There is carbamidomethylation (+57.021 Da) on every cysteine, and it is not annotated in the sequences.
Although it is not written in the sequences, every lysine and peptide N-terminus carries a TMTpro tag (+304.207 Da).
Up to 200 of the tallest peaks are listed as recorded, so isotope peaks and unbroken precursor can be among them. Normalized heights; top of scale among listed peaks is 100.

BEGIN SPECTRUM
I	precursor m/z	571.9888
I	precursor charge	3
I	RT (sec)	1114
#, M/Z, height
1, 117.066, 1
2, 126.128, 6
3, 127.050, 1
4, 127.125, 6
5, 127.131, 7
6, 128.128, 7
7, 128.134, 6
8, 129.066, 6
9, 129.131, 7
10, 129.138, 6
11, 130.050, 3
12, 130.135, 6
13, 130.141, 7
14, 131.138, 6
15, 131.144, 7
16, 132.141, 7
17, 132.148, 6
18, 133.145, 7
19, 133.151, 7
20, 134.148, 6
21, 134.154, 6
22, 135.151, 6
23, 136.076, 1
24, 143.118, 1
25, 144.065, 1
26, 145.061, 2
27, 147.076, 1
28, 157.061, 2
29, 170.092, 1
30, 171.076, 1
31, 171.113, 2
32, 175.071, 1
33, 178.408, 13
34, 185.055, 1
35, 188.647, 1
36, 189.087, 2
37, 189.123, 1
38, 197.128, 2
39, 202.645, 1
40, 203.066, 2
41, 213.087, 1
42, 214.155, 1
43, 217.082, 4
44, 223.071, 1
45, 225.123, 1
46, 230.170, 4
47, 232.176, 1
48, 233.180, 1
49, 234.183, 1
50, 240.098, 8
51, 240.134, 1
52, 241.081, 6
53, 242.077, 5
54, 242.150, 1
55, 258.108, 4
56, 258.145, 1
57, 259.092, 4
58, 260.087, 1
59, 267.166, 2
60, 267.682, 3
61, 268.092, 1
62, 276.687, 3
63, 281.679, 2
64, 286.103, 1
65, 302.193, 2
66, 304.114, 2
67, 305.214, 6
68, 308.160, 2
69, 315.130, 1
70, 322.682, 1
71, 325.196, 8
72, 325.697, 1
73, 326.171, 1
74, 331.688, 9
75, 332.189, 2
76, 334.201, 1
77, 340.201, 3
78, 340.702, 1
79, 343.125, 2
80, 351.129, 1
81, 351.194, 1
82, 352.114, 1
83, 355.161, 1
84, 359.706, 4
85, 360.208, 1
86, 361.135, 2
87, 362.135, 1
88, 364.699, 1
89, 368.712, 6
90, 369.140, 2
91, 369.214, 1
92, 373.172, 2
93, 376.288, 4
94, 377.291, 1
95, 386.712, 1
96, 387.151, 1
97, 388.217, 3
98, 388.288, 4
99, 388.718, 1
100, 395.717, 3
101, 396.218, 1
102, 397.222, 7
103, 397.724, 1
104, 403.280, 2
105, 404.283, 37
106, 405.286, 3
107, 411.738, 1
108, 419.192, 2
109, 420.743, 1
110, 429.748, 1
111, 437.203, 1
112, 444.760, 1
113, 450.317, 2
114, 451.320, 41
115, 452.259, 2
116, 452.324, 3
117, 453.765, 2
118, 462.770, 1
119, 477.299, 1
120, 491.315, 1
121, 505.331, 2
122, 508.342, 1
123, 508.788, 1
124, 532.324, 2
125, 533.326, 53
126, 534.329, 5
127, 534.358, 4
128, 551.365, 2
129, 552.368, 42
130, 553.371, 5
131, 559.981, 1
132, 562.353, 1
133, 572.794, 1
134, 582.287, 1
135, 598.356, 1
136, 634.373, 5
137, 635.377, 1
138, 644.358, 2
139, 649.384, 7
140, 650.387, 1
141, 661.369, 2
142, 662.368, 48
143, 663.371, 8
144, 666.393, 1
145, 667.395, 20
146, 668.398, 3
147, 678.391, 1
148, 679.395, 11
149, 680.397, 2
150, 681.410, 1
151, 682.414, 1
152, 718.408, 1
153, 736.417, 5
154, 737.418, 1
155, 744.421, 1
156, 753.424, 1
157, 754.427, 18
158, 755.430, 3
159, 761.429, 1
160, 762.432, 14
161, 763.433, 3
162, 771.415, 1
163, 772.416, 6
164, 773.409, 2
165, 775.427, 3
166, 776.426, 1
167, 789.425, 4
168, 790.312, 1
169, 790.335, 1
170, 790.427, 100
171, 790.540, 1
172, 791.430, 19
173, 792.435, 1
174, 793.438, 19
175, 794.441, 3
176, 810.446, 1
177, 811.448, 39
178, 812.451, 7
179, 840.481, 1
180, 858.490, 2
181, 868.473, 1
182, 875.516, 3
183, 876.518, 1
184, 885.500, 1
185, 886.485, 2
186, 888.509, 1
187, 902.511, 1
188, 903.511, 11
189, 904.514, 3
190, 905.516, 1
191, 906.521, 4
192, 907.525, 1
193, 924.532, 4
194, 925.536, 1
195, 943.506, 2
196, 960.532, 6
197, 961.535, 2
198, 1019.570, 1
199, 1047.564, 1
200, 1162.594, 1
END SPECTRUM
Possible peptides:
- VEEQLGSDTK, probability 99%
PTMs: only the fixed ones
Calculated monoisotopic mass: 1712.9442 Da
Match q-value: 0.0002
Protein match: Isoform 4 of Inhibitor of nuclear factor kappa-B kinase-interacting protein (IKBIP, Q70UQ0-4)
Residues: 227-236
Residues whose order the peaks leave open: none
Matched peaks:
117.066,int. GS-CO
126.128,tag reporter
127.050,int. GS-H2O
127.125,tag reporter
127.131,tag reporter
128.128,tag reporter
128.134,tag reporter
129.131,tag reporter
129.138,tag reporter
130.135,tag reporter
130.141,tag reporter
131.138,tag reporter
131.144,tag reporter
132.141,tag reporter
132.148,tag reporter
133.145,tag reporter
133.151,tag reporter
134.148,tag reporter
134.154,tag reporter
135.151,tag reporter
143.118,int. LG-CO
145.061,int. GS
171.113,int. LG
175.071,int. SD-CO
185.055,int. SD-H2O
189.087,int. DT-CO
203.066,int. SD
214.155,int. QL-CO
217.082,int. DT
240.098,int. EQ-H2O
240.134,int. LGS-H2O
241.081,int. EE-H2O
242.077,int. GSD-H2O
242.150,int. QL
258.108,int. EQ
258.145,int. LGS
259.092,int. EE
260.087,int. GSD
267.682,y2-H2O²⁺
276.687,y2²⁺
286.103,int. SDT-H2O
304.114,int. SDT
305.214,intact tag
325.196,y3-H2O²⁺
325.697,y3-H2O²⁺ isotope
334.201,y3²⁺
361.135,int. GSDT
362.135,int. GSDT isotope
368.712,y4-H2O²⁺
369.140,int. EEQ-H2O
369.214,y4-H2O²⁺ isotope
373.172,int. LGSD
376.288,a1
377.291,a1 isotope
387.151,int. EEQ
397.222,y5-H2O²⁺
397.724,y5-H2O²⁺ isotope
404.283,b1
405.286,b1 isotope
451.320,y1
452.324,y1 isotope
453.765,y6-H2O²⁺
462.770,y6²⁺
505.331,a2
533.326,b2
534.329,b2 isotope
534.358,y2-H2O
552.368,y2
553.371,y2 isotope
634.373,a3
635.377,a3 isotope
644.358,b3-H2O
649.384,y3-H2O
650.387,y3-H2O isotope
662.368,b3
663.371,b3 isotope
667.395,y3
668.398,y3 isotope
736.417,y4-H2O
737.418,y4-H2O isotope
754.427,y4
755.430,y4 isotope
762.432,a4
763.433,a4 isotope
772.416,b4-H2O
790.427,b4
791.430,b4 isotope
792.435,b4 2nd isotope
793.438,y5-H2O
794.441,y5-H2O isotope
811.448,y5
812.451,y5 isotope
875.516,a5
876.518,a5 isotope
885.500,b5-H2O
886.485,b5-NH3
903.511,b5
904.514,b5 isotope
905.516,b5 2nd isotope
906.521,y6-H2O
907.525,y6-H2O isotope
924.532,y6
925.536,y6 isotope
943.506,b6-NH3
960.532,b6
961.535,b6 isotope
1019.570,a7
1047.564,b7
1162.594,b8

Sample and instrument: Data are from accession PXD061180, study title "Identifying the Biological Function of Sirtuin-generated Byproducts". Sample organism: Homo sapiens. Sample conditions: strain: HCT116; material: cell lysate; extract: soluble fraction after 48-58 °C heat gradient; multiplexed treatments: water control, O-acetyl-ADP-ribose, ADP-ribose, nicotinamide, NAD, AMP (1 mM each). The protein sample was treated with trypsin for digestion. Note that the data were acquired on Orbitrap Fusion Lumos with HCD fragmentation.